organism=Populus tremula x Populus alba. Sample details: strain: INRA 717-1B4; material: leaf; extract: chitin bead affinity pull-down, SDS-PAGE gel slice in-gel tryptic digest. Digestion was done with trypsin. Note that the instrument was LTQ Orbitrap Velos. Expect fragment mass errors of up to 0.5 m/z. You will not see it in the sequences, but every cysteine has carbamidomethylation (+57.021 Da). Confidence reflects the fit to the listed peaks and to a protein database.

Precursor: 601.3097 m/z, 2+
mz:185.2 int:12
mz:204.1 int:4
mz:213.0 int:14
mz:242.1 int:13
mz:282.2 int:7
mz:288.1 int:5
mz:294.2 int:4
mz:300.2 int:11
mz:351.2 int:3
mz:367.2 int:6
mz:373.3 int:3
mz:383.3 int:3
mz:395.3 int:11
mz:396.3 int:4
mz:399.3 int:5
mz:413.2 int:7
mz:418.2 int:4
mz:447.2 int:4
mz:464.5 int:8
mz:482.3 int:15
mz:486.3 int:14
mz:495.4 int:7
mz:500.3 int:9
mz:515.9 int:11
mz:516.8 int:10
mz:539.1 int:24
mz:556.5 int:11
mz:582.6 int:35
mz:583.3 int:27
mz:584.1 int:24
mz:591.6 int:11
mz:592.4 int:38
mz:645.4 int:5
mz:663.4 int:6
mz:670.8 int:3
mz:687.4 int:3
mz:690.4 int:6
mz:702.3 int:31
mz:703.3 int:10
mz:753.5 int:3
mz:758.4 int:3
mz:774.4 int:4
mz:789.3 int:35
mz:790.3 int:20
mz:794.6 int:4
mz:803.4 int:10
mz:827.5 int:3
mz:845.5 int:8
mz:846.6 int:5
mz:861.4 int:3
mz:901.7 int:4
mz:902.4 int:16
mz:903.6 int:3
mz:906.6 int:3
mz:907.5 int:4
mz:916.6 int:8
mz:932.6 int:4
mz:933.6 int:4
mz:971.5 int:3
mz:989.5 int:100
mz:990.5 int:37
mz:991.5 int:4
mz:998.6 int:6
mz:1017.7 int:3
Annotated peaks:
m/z 204.1: y2
m/z 539.1: y5
m/z 702.3: y6
m/z 789.3: y7
m/z 902.4: y8
m/z 989.5: y9
m/z 495.4: y9++
m/z 213.0: b2
m/z 300.2: b3
m/z 413.2: b4
m/z 500.3: b5
m/z 663.4: b6
m/z 998.6: b9
m/z 971.5: y9-H2O
m/z 486.3: y9-H2O++
m/z 282.2: b3-H2O
m/z 395.3: b4-H2O
m/z 645.4: b6-H2O
m/z 185.2: a2
m/z 482.3: y4 or b5-H2O
m/z 592.4: prec-H2O++
m/z 396.3: b4-H2O isotope
m/z 703.3: y6 isotope
m/z 790.3: y7 isotope
m/z 903.6: y8 isotope
m/z 990.5: y9 isotope
Assignment: VLSLSYGYDGK
Conf.: 99%
Chemical formula: C55H84N12O18
Intensity explained: 62%
Bond coverage: 6 of 10
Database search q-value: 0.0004